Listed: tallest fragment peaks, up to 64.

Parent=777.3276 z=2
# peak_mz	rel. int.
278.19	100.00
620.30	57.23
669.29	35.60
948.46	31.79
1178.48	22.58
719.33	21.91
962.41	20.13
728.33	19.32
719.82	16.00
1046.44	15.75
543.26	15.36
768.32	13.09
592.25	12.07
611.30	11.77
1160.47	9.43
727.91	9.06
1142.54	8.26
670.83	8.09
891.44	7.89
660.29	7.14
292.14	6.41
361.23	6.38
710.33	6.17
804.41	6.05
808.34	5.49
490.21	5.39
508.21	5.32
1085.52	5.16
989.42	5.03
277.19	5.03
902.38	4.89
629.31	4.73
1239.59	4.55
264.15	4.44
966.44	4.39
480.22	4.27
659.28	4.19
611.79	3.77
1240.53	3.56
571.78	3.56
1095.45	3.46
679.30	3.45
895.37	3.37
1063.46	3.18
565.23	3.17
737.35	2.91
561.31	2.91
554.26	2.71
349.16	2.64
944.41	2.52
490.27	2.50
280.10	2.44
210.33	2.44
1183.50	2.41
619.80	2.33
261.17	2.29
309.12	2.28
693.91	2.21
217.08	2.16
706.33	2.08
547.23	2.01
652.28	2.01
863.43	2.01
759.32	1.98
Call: DTPGHGSGWAET[Phospho]PR[Label:13C(6)] 99%
Modified residues: phosphorylation on T12 and a heavy SILAC label on R14; Chemical formula: C56[13C]6H91N20O25P; Calculated mass: 1552.6403 Da; Precursor error: +0.2 ppm; Intensity explained: 77%; Bonds covered: 10 of 13; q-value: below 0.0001; From protein: Splicing factor 3B subunit 1 (SF3B1, O75533); Organism: Homo sapiens; Neutral mass: 1552.641 Da
Assignments:
ion	m/z
y_2+ +PR[Label:13C(6)]	278.19
y_5+ +AET[Phospho]	659.28
y_7+ +GW	902.38
y_8+ +S	989.42
y_9+ +G	1046.44
y_10+ +H	1183.50
y_10++	592.25
y_11+ +G	1240.53
y_12++ +P	669.29
y_13++ +T	719.82
b_2+ +DT	217.08
b_5+ +PGH	508.21
b_6+ +G	565.23
b_7+ +S	652.28
b_9+ +GW	895.37
b_11+ +AE	1095.45
y_2-NH3+	261.17
y_3-H3PO4+	361.23
y_4-H3PO4+	490.27
y_5-H3PO4+	561.31
y_7-H3PO4+	804.41
y_8-H3PO4+	891.44
y_9-H3PO4+	948.46
y_10-H3PO4+	1085.52
y_10-H3PO4++	543.26
y_11-H3PO4+	1142.54
y_11-H3PO4++	571.78
y_12-H3PO4+	1239.59
y_12-H3PO4++	620.30
y_12-H2O++	660.29
y_13-H3PO4++	670.83
b_5-H2O+	490.21
b_6-H2O+	547.23
b_12-H3PO4+	1178.48
a_5+	480.22
precursor-H3PO4++	728.33
precursor-H2O++	768.32
internal PGH	292.14
internal PGHG	349.16

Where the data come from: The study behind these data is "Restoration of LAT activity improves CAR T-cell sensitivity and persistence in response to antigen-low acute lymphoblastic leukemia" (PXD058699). Organism(s): Homo sapiens. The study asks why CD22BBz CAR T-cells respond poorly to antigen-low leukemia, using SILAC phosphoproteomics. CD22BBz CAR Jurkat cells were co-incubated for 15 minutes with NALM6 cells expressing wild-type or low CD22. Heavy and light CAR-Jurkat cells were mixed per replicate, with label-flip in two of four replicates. The sample: strain: Jurkat (CD22BBz CAR clone) co-incubated with NALM6; material: cells; time: 15 min co-incubation; extract: phosphopeptides (TiO2 and Fe-NTA enrichment); fraction: high pH fraction 5. The protein sample was treated with trypsin for digestion. The mass spectrometer used was Q Exactive HF-X, with HCD as the fragmentation method.